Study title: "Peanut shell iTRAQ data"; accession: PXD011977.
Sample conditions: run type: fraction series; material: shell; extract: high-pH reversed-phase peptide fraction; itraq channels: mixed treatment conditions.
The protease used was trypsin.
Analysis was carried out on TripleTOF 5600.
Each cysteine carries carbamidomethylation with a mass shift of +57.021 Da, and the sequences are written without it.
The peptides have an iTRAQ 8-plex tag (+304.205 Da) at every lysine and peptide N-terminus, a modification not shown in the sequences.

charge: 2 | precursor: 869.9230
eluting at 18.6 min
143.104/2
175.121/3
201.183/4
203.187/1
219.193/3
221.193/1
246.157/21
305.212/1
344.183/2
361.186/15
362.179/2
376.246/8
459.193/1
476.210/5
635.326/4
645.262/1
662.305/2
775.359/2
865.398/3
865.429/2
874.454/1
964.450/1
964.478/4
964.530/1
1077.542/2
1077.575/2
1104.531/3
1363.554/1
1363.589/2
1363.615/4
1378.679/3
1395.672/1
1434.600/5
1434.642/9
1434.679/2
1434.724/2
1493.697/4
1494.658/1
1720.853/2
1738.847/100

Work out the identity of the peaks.
175.121,y1
246.157,y2
361.186,y3
476.210,y4
775.359,y6
874.454,y7
1104.531,y9
1363.615,y12
376.246,b1
635.326,b4
865.429,b6
964.478,b7
1077.575,b8
1378.679,b10
1493.697,b11
645.262,y5-NH3
1738.847,precursor
305.212,whole tag

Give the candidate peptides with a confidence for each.
AGSDTEVLWN[Deamidated]DAR - almost certain, 99%

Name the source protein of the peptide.
Eukaryotic translation initiation factor 3 subunit B (Ahy_B10g104643, A0A444X619), residues 189 to 201; the same sequence is also encoded elsewhere (other genes: 1).

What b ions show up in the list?
b1, b4, b6, b7, b8, b10 and b11.